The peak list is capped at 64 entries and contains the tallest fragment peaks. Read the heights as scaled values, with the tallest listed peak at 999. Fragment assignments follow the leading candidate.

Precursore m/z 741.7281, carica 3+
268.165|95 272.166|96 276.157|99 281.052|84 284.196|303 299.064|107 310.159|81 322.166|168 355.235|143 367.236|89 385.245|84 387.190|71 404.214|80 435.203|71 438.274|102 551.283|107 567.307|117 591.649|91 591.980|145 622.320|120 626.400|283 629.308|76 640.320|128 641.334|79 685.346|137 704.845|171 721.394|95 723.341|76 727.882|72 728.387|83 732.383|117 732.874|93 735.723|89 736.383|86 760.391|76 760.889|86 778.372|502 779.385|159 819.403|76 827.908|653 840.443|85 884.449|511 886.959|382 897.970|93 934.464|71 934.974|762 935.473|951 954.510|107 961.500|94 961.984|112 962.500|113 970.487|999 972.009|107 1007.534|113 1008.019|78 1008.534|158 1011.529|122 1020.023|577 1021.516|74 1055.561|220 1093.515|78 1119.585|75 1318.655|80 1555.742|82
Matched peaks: 276.157 y2; 404.214 y3; 551.283 y4; 622.320 y5; 721.394 y6; 640.320 y11++; 704.845 y12++; 1555.742 y13; 778.372 y13++; 827.908 y14++; 884.449 y15++; 934.974 y16++; 970.487 y17++; 1020.023 y18++; 284.196 b3; 355.235 b4; 387.190 y3-NH3; 819.403 y14-NH3++; 961.500 y17-H2O++; 961.984 y17-NH3++; 438.274 b5-H2O; 735.723 precursor-H2O+++; 385.245 int. VATL; 935.473 y16++ 13C
Top hit: LAVATLVFEGSREEVAFQEK (0.99)
Formula: C100H159N25O32 | Calculated mass: 2222.1583 Da | Matched intensity: 60% | Cleavages seen: 13 of 19 | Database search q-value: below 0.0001 | Precursor neutral mass: 2222.162 Da | Order not shown by the fragments: L1-A2, G10-E14, E19-K20

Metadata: The sample under study is from Myxococcus xanthus. Recorded for this sample: material: cells; treatment: biotin 100 µM and cephalexin 35 µg/ml; time: 4 h; medium: 1% CTT liquid medium; extract: streptavidin enrichment of biotinylated proteins, on-bead tryptic digest. Enzyme used for proteolysis: trypsin. Acquisition details: instrument Orbitrap Exploris 480, fragmentation HCD.